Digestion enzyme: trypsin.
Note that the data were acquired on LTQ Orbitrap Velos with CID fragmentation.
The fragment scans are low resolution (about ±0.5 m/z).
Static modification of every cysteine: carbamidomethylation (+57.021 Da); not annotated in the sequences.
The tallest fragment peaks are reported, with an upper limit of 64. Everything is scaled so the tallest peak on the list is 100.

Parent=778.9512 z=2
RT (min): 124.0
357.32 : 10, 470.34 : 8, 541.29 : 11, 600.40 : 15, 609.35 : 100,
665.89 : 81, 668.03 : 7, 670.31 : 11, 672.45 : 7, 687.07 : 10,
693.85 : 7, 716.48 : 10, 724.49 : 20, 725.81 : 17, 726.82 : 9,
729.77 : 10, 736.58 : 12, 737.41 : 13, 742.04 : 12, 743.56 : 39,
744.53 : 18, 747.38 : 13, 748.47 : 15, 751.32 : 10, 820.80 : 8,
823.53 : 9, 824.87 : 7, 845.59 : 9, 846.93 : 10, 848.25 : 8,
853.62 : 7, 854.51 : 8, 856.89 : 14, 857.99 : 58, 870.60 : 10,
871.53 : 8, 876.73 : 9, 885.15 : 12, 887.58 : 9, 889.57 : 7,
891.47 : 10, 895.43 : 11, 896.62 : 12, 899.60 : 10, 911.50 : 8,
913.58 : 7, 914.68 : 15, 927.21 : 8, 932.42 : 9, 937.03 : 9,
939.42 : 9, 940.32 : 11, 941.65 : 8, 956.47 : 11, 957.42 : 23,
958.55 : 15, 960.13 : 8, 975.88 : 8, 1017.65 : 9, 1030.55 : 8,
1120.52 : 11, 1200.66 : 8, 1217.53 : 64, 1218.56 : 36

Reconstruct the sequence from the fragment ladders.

In neutral form, the 2+ precursor at m/z 778.9512 has a mass of 1555.888 Da.

Starting from water plus a proton (19.018), the y series reads from the C-terminus:
y? 357.32: +338.30 = residues left unassigned
y? 470.34: +113.02 = L/I
y? 541.29: +70.95 = A
y? 670.31: +129.02 = E
y? 870.60: +200.29 = a gap that fits A + E, or L/I + S, or T + V (order open)
y? 957.42: +86.82 = S
y? 1120.52: +163.10 = Y
y? 1217.53: +97.01 = P
Last y -> MH+ (whole peptide): 339.37 = residues left unassigned

b-ion ladder, read starting at the N-terminus, from a single proton (1.007):
b? 600.40: +599.39 = residues left unassigned
b? 887.58: +287.18 = a gap that fits M + R, or T + W (order open)
b? 1200.66: +313.08 = residues left unassigned
Gap between the last b ion and the whole peptide (MH+, less water): 338.22 = residues left unassigned

Combined: <339.37>PYS<200.29>EAL<338.30>. These steps give only the mass of each gap. Read L as L or I.

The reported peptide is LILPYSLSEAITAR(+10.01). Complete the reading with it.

339.37 = LIL (calculated 339.252)
200.29 = LS (calculated 200.116)
338.30 = TAR(+10.01) (calculated 338.194)
Whole peptide: calculated 1555.885 Da, measured 1555.888.

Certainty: confident, 99%
Peak identities: y_3 357.32; y_4 470.34; y_5 541.29; b_5 600.40; y_11²⁺ 609.35; y_12²⁺ 665.89; y_6 670.31; y_8 870.60; b_8 887.58; y_9-H2O 939.42; y_9 957.42; y_9 iso1 958.55; y_10 1120.52; b_11 1200.66; y_11 1217.53; y_11 iso1 1218.56